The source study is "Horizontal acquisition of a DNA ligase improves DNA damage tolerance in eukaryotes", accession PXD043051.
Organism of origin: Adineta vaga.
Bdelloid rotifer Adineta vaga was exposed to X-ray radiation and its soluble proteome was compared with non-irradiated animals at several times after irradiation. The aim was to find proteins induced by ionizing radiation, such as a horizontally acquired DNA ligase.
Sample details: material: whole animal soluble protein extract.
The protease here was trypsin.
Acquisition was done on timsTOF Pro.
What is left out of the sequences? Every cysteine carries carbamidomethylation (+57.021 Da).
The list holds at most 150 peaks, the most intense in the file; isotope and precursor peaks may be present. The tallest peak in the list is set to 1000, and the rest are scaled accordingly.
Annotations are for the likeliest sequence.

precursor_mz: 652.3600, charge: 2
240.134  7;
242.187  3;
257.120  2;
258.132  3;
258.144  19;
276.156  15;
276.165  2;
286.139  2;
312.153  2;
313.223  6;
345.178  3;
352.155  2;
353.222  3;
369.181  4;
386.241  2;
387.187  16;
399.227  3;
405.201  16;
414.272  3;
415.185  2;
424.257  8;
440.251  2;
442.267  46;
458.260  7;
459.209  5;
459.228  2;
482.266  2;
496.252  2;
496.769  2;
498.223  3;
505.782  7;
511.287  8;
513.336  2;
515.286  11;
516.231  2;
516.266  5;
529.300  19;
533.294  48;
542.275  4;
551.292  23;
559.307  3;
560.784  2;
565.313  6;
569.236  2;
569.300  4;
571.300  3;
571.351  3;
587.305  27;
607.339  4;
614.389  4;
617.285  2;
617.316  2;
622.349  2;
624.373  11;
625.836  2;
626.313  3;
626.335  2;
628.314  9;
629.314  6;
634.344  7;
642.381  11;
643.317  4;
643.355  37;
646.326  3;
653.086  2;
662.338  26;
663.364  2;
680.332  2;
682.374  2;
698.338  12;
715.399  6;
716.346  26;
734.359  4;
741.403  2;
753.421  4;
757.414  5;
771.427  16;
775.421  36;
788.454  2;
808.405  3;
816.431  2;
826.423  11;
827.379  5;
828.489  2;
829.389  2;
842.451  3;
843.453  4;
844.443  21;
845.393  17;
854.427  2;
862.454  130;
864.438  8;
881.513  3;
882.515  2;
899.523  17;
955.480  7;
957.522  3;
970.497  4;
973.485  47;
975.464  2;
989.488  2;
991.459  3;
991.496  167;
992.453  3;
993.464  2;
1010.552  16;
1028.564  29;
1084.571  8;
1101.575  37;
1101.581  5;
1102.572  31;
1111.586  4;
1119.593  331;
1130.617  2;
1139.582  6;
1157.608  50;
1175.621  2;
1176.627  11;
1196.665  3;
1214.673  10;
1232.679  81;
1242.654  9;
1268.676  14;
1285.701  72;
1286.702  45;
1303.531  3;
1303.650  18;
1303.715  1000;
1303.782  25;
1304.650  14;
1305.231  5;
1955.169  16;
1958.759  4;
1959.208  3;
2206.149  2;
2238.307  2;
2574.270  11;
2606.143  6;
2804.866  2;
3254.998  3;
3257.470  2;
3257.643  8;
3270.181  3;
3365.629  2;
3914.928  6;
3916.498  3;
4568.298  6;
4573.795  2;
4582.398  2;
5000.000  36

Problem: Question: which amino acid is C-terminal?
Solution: Lysine [K].

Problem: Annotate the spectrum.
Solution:
242.187: internal LK
258.144: y2-H2O
276.156: y2
313.223: b3
345.178: internal KES
387.187: y3-H2O
405.201: y3
414.272: a4
424.257: b4-H2O
442.267: b4
458.260: internal LKES
459.209: internal ESLE
496.252: y8++
505.782: b9-H2O++
511.287: b5-H2O
515.286: y4-H2O
516.231: internal EKEE
516.266: y4-NH3
529.300: b5
533.294: y4
551.292: y9-H2O++
614.389: a6
624.373: b6-H2O
642.381: b6
643.355: precursor-H2O++
662.338: y5
753.421: b7-H2O
757.414: y6-H2O
771.427: b7
775.421: y6
844.443: y7-H2O
862.454: y7
881.513: b8-H2O
882.515: b8-H2O isotope
899.523: b8
973.485: y8-H2O
991.496: y8
1010.552: b9-H2O
1028.564: b9
1101.575: y9-H2O
1102.572: y9-H2O isotope
1119.593: y9
1157.608: b10
1214.673: y10-H2O
1232.679: y10
1303.715: precursor

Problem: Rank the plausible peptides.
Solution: ALKESLEKEEK
Probability: 99%
Alternatives: none